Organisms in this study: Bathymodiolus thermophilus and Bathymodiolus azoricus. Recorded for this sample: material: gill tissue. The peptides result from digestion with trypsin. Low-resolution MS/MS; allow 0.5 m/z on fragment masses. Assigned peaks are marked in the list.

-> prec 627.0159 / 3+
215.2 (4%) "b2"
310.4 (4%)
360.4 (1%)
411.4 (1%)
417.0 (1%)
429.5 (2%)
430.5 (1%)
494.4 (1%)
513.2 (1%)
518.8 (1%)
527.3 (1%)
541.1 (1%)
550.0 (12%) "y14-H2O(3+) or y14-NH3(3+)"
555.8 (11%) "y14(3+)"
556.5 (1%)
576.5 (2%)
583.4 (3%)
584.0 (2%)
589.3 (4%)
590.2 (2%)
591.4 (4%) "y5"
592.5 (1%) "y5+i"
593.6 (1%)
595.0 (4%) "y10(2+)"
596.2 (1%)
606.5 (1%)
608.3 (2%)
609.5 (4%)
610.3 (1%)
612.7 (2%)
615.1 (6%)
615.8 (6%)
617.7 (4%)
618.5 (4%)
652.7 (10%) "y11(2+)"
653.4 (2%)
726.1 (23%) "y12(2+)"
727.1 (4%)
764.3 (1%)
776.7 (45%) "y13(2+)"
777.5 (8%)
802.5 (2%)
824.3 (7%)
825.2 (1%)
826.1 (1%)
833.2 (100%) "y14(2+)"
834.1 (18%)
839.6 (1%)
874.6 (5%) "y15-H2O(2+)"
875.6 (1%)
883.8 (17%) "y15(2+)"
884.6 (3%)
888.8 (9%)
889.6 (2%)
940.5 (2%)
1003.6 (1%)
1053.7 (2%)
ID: ITLTFDENIIKPATFR
Certainty: 0.99
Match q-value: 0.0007